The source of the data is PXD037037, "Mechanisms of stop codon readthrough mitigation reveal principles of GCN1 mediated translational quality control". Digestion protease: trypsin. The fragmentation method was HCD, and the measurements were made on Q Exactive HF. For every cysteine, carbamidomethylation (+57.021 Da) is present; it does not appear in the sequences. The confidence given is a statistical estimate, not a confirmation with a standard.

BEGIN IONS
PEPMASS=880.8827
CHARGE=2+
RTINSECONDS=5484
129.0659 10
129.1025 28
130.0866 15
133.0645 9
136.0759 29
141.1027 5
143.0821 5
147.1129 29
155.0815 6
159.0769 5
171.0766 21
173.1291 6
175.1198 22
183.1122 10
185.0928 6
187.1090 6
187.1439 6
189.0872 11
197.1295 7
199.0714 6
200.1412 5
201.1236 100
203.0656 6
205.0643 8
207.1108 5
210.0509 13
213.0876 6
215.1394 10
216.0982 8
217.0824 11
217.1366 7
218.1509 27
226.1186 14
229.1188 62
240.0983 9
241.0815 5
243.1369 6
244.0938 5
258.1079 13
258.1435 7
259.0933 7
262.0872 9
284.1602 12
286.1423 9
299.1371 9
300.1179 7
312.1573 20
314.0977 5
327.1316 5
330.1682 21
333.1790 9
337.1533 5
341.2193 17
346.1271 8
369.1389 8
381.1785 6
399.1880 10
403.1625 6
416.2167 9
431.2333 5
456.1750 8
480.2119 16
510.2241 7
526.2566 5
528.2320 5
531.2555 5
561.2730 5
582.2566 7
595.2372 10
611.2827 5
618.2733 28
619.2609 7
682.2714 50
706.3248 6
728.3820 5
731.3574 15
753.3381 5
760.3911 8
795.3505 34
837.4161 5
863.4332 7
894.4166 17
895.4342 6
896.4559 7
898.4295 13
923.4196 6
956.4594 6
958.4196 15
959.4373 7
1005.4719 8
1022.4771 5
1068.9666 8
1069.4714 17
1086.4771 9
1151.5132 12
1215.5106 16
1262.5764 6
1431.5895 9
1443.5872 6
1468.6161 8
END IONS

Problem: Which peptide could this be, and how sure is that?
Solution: DLTSEEQYISDM(+15.99)DAK
How sure: firm

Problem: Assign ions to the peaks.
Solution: [(129.10, "y1-H2O"), (130.09, "y1-NH3"), (136.08, "Imm-Y"), (147.11, "y1"), (171.08, "int TS-H2O"), (187.14, "int LT-CO"), (189.09, "int TS"), (197.13, "int LT-H2O"), (199.07, "int SE-H2O"), (200.14, "y2-H2O"), (201.12, "a2"), (203.07, "int SD"), (215.14, "int LT"), (217.08, "int SE"), (218.15, "y2"), (229.12, "b2"), (240.10, "int EQ-H2O"), (241.08, "int EE-H2O"), (258.11, "int EQ"), (259.09, "int EE"), (312.16, "b3-H2O"), (330.17, "b3"), (333.18, "y3"), (346.13, "int SEE"), (399.19, "b4-H2O"), (416.22, "y4-CH4SO"), (480.21, "y4"), (528.23, "b5-H2O"), (595.24, "y5"), (618.27, "y6-CH4SO"), (682.27, "y6"), (731.36, "y7-CH4SO"), (795.35, "y7"), (894.42, "y8-CH4SO"), (958.42, "y8"), (1022.48, "y9-CH4SO"), (1069.47, "y9-NH3"), (1086.48, "y9"), (1215.51, "y10"), (1431.59, "y12")]

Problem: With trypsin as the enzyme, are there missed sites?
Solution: Missed sites: 0.